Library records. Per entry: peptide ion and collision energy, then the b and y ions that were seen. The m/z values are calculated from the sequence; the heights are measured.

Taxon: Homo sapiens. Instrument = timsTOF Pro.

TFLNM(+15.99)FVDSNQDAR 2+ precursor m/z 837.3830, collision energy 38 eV
246.156 82 y2+
249.123 85 b2+
361.183 63 y3+
362.207 73 b3+
476.250 58 b4+
489.242 96 y4+
603.284 67 y5+
623.286 60 b5+
690.317 100 y6+
770.354 13 b6+
805.344 76 y7+
869.423 38 b7+
904.412 95 y8+
984.450 37 b8+
1051.480 14 y9+
1185.525 65 b10+
1198.516 12 y10+
1312.559 45 y11+
1313.583 30 b11+
1428.610 56 b12+

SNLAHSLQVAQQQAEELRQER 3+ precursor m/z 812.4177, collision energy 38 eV
315.166 30 b3+
386.203 53 b4+
523.262 34 b5+
579.797 43 y9++
610.294 26 b6+
643.826 52 y10++
701.405 32 y5+
723.378 17 b7+
743.374 37 y12++
792.908 30 y13++
856.937 59 y14++
924.466 17 b17++
950.505 38 b9+
956.995 54 y16++
959.490 26 y7+
1025.525 16 y17++
1061.043 100 y18++

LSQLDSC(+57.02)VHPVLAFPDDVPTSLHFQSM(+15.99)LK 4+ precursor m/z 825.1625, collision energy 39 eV
260.197 75 y2+
329.182 54 b3+
442.266 60 b4+
453.729 84 y7++
520.745 100 b9++
553.787 66 y9++
618.806 32 b11++
622.323 37 y5+
652.837 86 y11++
675.348 56 b12++
702.371 65 y12++
769.391 83 y6+
817.398 20 y14++
865.925 55 y15++
890.440 52 b16++
906.450 18 y7+
947.954 52 b17++
974.977 73 y17++
1019.534 60 y8+
1031.519 38 y18++
1106.566 36 y9+
1129.580 43 y20++
1304.667 19 y11+
1327.659 31 y23++

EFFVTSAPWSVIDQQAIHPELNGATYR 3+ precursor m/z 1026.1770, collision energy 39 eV
277.118 33 b2+
424.187 77 b3+
523.255 49 b4+
567.289 26 y5+
579.289 22 y10++
624.303 47 b5+
671.349 31 y12++
681.331 15 y6+
711.335 35 b6+
735.378 30 y13++
782.372 63 b7+
799.408 24 y14++
856.921 35 y15++
879.425 11 b8+
913.463 12 y16++
923.458 18 y8+
962.997 26 y17++
1006.513 5 y18++
1020.511 18 y9+
1029.010 16 b18++
1099.553 28 y19++
1148.079 100 y20++
1152.536 20 b10+
1157.570 31 y10+
1183.598 21 y21++
1227.114 30 y22++
1251.604 5 b11+
1270.654 11 y11+
1277.638 54 y23++
1284.132 10 b23++
1327.172 37 y24++
1341.691 23 y12+
1364.688 19 b12+
1400.706 20 y25++

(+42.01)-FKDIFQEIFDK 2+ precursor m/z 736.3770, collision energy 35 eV
262.140 66 y2+
318.181 68 b2+
409.208 59 y3+
433.208 100 b3+
522.292 70 y4+
546.292 70 b4+
651.335 90 y5+
693.361 36 b5+
779.393 31 y6+
821.419 27 b6+
926.462 43 y7+
950.462 24 b7+
1039.546 52 y8+
1154.573 45 y9+
1210.614 55 b9+
1282.668 37 y10+

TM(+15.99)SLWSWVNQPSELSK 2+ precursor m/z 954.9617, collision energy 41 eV
336.122 53 b3+
449.206 99 b4+
476.271 65 y4+
563.304 56 y5+
635.286 95 b5+
660.356 100 y6+
722.318 13 b6+
902.458 57 y8+
1001.526 29 y9+
1007.466 77 b8+
1274.638 52 y11+
1460.717 47 y12+

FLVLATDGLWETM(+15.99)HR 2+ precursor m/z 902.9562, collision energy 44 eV
261.160 100 b2+
312.178 18 y2+
360.228 56 b3+
459.213 25 y3+
473.312 38 b4+
544.349 38 b5+
560.261 34 y4+
645.397 11 b6+
689.304 25 y5+
760.424 20 b7+
817.445 19 b8+
875.383 23 y6+
988.467 45 y7+
1045.488 15 y8+
1160.515 15 y9+
1261.563 31 y10+
1332.600 6 y11+
1445.684 15 y12+

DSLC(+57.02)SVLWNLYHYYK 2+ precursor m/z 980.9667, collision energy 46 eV
310.176 68 y2+
316.150 28 b3+
473.239 60 y3+
476.181 29 b4+
563.213 66 b5+
610.298 40 y4+
662.281 100 b6+
773.362 14 y5+
775.365 39 b7+
886.446 57 y6+
961.445 49 b8+
1000.489 43 y7+
1186.568 67 y8+
1188.572 59 b10+
1299.652 49 y9+

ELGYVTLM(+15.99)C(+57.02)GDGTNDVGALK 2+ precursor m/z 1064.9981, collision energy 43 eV
260.197 57 y2+
300.155 25 b3+
388.255 100 y4+
463.219 45 b4+
487.324 59 y5+
562.287 75 b5+
602.351 65 y6+
663.335 11 b6+
716.394 68 y7+
776.419 67 b7+
817.441 67 y8+
874.463 62 y9+
923.454 12 b8+
989.490 47 y10+
1046.511 16 y11+
1083.485 38 b9+
1206.542 11 y12+
1255.533 34 b11+
1353.577 38 y13+
1567.709 15 y15+

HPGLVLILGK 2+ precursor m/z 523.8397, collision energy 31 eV
204.134 49 y2+
235.119 100 b2+
317.218 76 y3+
405.224 79 b4+
430.302 22 y4+
504.293 88 b5+
543.386 38 y5+
617.377 65 b6+
642.455 22 y6+
730.461 66 b7+
755.539 22 y7+
812.560 68 y8+
900.567 40 b9+
909.613 36 y9+

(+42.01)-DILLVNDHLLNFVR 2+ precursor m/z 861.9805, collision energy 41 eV
384.213 55 b3+
497.297 98 b4+
535.299 20 y4+
761.467 18 y6+
825.435 20 b7+
898.526 84 y7+
1013.553 98 y8+
1075.578 48 b9+
1127.596 100 y9+
1226.664 73 y10+
1339.748 79 y11+

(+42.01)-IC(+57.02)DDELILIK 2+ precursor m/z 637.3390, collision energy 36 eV
260.197 50 y2+
316.133 29 b2+
373.281 68 y3+
431.159 34 b3+
486.365 27 y4+
546.186 64 b4+
599.449 28 y5+
675.229 100 b5+
728.492 48 y6+
788.313 29 b6+
843.519 37 y7+
901.397 35 b7+
958.546 34 y8+
1118.576 25 y9+

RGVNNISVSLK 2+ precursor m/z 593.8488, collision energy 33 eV
347.229 100 y3+
427.241 82 b4+
533.329 62 y5+
541.284 50 b5+
654.368 33 b6+
741.400 47 b7+
840.469 21 b8+
874.499 44 y8+
927.501 50 b9+
1040.585 30 b10+

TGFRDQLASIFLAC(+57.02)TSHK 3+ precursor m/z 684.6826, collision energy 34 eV
284.172 16 y2+
353.169 24 b6++
371.204 25 y3+
408.705 22 y7++
409.711 18 b7++
445.230 26 b8++
462.246 21 b4+
472.251 37 y4+
482.239 17 y8++
488.746 40 b9++
538.781 20 y9++
545.288 33 b10++
577.273 9 b5+
582.298 38 y10++
617.816 22 y11++
618.822 22 b11++
632.282 49 y5+
675.364 21 b12++
703.319 100 y6+
705.331 58 b6+
710.883 19 b13++
738.387 11 y13++
795.901 23 y14++
816.403 72 y7+
818.416 35 b7+
889.453 33 b8+
963.472 70 y8+
976.485 60 b9+
1076.556 23 y9+
1089.569 29 b10+
1163.588 36 y10+
1234.625 12 y11+
1236.637 15 b11+
1349.721 21 b12+